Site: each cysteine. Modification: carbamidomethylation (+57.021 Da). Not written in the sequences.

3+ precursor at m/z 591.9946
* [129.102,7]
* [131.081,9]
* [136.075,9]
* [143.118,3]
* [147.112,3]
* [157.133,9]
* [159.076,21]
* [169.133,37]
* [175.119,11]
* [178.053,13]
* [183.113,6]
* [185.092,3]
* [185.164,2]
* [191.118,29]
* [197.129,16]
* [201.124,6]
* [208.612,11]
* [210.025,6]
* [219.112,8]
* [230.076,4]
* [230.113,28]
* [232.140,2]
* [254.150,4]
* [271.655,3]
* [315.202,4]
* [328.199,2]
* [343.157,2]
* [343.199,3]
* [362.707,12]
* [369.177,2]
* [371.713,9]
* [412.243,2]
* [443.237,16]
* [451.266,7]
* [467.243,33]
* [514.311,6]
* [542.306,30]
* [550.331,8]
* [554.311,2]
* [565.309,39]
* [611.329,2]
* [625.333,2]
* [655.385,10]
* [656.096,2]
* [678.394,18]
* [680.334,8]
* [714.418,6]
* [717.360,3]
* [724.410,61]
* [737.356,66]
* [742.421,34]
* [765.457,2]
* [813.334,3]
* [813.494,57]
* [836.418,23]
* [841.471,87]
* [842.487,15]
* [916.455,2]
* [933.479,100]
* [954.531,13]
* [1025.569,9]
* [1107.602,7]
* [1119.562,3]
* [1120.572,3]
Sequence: RTGQVLSVPVGDGYLGR - 99%
Mods: none; Chemical formula: C77H128N24O24; Precursor mass error: +4.9 ppm; Source protein: ATP synthase subunit alpha (atpA, A0A9R0P570); Species: Amycolatopsis mediterranei; Measured neutral mass: 1772.962 Da; Order not fixed by the main ion series: R1-Q4, G13-L15
Annotation:
* 131.081 = int(TG-CO)
* 136.075 = immonium Y
* 159.076 = int(TG)
* 169.133 = int(VP-CO)
* 175.119 = y1
* 183.113 = int(LS-H2O)
* 197.129 = int(VP)
* 201.124 = int(LS)
* 230.076 = int(GDG)
* 232.140 = y2
* 254.150 = int(PVG)
* 271.655 = b5(2+)
* 328.199 = b6(2+)
* 362.707 = b7-H2O(2+)
* 369.177 = y7(2+)
* 371.713 = b7(2+)
* 412.243 = b8-H2O(2+)
* 443.237 = b4
* 467.243 = y9(2+)
* 514.311 = a5
* 542.306 = b5
* 565.309 = y5
* 625.333 = b13-NH3(2+)
* 655.385 = b6
* 680.334 = y6
* 724.410 = b7-H2O
* 737.356 = y7
* 742.421 = b7
* 836.418 = y8
* 916.455 = y9-NH3
* 933.479 = y9
* 1119.562 = y11
* 1120.572 = y11 iso1

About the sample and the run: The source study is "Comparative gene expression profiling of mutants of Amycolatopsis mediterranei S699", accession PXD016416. The sample was taken from Amycolatopsis mediterranei S699. Experimental condition: material: cells. Peptides were generated by digestion with trypsin. Spectrometer: Q Exactive.